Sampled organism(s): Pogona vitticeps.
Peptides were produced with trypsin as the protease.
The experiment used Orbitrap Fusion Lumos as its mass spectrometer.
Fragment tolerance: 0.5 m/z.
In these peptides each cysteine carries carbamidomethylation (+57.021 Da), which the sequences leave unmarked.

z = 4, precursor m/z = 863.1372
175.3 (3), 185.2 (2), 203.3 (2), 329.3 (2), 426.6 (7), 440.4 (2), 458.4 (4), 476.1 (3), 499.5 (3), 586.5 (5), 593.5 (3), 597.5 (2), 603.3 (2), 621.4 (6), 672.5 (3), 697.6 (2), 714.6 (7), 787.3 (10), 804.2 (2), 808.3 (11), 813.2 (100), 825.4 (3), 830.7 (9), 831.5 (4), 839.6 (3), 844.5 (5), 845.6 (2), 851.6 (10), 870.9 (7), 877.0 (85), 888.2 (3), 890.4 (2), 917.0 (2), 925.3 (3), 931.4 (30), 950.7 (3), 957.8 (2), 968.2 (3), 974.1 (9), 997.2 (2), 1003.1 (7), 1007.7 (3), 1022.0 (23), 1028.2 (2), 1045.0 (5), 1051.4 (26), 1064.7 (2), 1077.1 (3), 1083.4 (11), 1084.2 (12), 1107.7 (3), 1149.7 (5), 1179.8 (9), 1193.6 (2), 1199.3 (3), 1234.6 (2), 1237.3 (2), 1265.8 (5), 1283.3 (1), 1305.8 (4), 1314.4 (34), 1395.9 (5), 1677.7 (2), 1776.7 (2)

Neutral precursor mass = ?
3448.520 Da. Working: subtract the proton mass 1.00728 from the m/z, then multiply by 4.

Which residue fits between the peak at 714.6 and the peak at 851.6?
The distance between the peaks is 137.0, which fits the residue mass of histidine (H), 137.1.

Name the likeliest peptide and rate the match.
#1 MAPSGSEYPGDGSAESRDYVAENEVHQSPGGIR	99%

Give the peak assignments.
499.5: y5, 586.5: y6, 714.6: y7, 851.6: y8, 426.6: y8^2, 950.7: y9, 476.1: y9^2, 597.5: y11^2, 1007.7: y18^2, 672.5: y18^3, 1107.7: y20^2, 1179.8: y22^2, 1237.3: y23^2, 825.4: y23^3, 1265.8: y24^2, 844.5: y24^3, 1314.4: y25^2, 1395.9: y26^2, 974.1: y27^3, 1003.1: y28^3, 1022.0: y29^3, 1083.4: y31^3, 203.3: b2, 1149.7: b12, 185.2: b2-H2O